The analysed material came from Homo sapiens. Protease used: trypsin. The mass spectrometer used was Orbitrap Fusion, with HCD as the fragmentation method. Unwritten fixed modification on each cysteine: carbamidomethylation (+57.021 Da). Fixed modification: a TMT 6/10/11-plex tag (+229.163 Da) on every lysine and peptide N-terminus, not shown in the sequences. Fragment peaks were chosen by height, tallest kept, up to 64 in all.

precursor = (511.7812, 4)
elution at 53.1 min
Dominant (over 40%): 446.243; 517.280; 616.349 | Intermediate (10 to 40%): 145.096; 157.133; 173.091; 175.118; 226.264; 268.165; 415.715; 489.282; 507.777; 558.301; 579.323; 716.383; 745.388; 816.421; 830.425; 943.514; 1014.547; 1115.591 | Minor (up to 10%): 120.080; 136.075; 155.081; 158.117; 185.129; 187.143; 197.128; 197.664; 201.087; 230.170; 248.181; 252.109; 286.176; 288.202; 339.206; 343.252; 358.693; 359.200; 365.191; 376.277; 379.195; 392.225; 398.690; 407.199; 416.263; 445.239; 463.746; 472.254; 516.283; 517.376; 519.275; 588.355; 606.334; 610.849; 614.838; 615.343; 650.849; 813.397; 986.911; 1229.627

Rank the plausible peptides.
TDAVEALTALNHYQIR
Confidence: 0.99

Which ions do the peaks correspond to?
136.075	Imm-Y
145.096	int(TA-CO)
155.081	int(TA-H2O)
157.133	int(AL-CO)
173.091	int(TA)
175.118	y1
185.129	int(AL)
201.087	int(EA)
230.170	whole tag
252.109	int(NH)
268.165	int(ALT-H2O)
286.176	int(ALT)
288.202	y2
358.693	y5 2+
365.191	int(LNH)
407.199	y6-NH3 2+
415.715	y6 2+
416.263	y3
446.243	b2
463.746	y7-NH3 2+
472.254	y7 2+
489.282	a3
507.777	y8 2+
517.280	b3
558.301	y9 2+
579.323	y4
588.355	a4
606.334	y10-NH3 2+
614.838	y10 2+
615.343	y10 2+ M+1
616.349	b4
716.383	y5
745.388	b5
813.397	y6-NH3
816.421	b6
830.425	y6
943.514	y7
1014.547	y8
1115.591	y9

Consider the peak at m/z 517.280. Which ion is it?
The ion b3 gives the peak at m/z 517.280; it corresponds to the first 3 residues (TDA), charge 1+.

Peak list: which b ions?
b2, b3, b4, b5 and b6.

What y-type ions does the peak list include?
y1, y2, y3, y4, y5, y6, y7, y8, y9 and y10.